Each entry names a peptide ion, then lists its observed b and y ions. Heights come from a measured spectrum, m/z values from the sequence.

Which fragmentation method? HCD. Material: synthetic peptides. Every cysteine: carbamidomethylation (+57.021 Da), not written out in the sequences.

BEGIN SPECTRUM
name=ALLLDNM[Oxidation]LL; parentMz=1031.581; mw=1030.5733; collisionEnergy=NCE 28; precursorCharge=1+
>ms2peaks
185.13 [16] (b2) / 298.21 [59] (b3) / 392.22 [25] (y3) / 411.30 [10] (b4) / 506.26 [28] (y4) / 526.32 [18] (b5) / 621.29 [17] (y5) / 640.37 [21] (b6) / 734.38 [40] (y6) / 787.40 [100] (b7)
847.46 [26] (y7) / 900.49 [20] (b8)
END SPECTRUM

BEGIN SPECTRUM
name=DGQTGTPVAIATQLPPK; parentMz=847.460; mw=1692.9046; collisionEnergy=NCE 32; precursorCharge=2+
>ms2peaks
147.11 [11] (y1) / 173.06 [4] (b2) / 244.17 [10] (y2) / 301.11 [16] (b3) / 341.22 [78] (y3) / 402.16 [13] (b4) / 454.30 [7] (y4) / 560.23 [9] (b6) / 567.85 [8] (y11^2) / 683.41 [8] (y6)
754.45 [17] (y7) / 867.53 [14] (y8) / 938.57 [21] (y9) / 1037.64 [4] (y10) / 1134.69 [100] (y11) / 1235.74 [8] (y12) / 1292.76 [15] (y13) / 1393.80 [4] (y14)
END SPECTRUM

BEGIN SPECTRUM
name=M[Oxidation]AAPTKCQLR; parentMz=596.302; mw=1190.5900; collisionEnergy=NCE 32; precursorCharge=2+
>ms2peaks
175.12 [6] (y1) / 219.08 [50] (b2) / 288.20 [2] (y2) / 290.12 [35] (b3) / 403.22 [2] (y6^2) / 416.26 [2] (y3) / 451.75 [39] (y7^2) / 487.27 [23] (y8^2) / 522.78 [2] (y9^2) / 576.29 [10] (y4)
704.39 [6] (y5) / 805.43 [7] (y6) / 902.49 [100] (y7) / 973.52 [14] (y8) / 1044.56 [4] (y9)
END SPECTRUM

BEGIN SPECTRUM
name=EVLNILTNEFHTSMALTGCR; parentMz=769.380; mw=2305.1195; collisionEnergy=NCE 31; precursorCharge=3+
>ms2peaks
175.12 [19] (y1) / 229.12 [75] (b2) / 342.20 [13] (b3) / 392.17 [13] (y3) / 456.25 [17] (b4) / 493.22 [23] (y4) / 567.26 [17] (y10^2) / 569.33 [15] (b5) / 606.30 [21] (y5) / 640.80 [12] (y11^2)
677.34 [25] (y6) / 705.32 [10] (y12^2) / 762.34 [27] (y13^2) / 808.38 [24] (y7) / 812.86 [82] (y14^2) / 869.41 [100] (y15^2) / 895.41 [40] (y8) / 925.95 [32] (y16^2) / 982.97 [31] (y17^2) / 996.46 [56] (y9)
1039.51 [29] (y18^2) / 1066.51 [22] (b19^2) / 1089.05 [5] (y19^2) / 1133.52 [50] (y10) / 1280.59 [32] (y11) / 1409.63 [9] (y12) / 1523.67 [5] (y13) / 1624.72 [7] (y14)
END SPECTRUM